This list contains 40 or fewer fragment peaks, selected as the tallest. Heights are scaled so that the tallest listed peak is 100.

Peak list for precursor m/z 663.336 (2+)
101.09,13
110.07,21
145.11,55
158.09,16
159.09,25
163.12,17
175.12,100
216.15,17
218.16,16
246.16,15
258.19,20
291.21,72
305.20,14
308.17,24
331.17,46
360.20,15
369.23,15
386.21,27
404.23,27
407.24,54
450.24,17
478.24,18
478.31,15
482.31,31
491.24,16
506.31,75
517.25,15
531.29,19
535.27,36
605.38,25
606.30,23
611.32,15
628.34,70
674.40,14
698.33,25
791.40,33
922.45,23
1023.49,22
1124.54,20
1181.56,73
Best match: [+144.1021]-GTTMYPGIADR
Probability correct: 0.50
Could also be: [+144.1021]-GTTMYPGLADR [0.50]
Mass alone cannot separate the I and L versions.
Observed mass: 1324.657 Da
Identified fragments for the first candidate:
  175.12 y1
  531.29 y5
  628.34 y6
  791.40 y7
  922.45 y8
  1023.49 y9
  1124.54 y10
  404.23 b3
  535.27 b4
  698.33 b5
  158.09 y1-NH3
  611.32 y6-NH3
  386.21 b3-H2O
  517.25 b4-H2O
  145.11 tag ion

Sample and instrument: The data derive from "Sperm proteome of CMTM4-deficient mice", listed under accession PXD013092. The material is from Mus musculus. Recorded for this sample: material: sperm; itraq mix: Cmtm4 knockout and wild type. The protein sample was treated with trypsin for digestion. These spectra were measured on Q Exactive.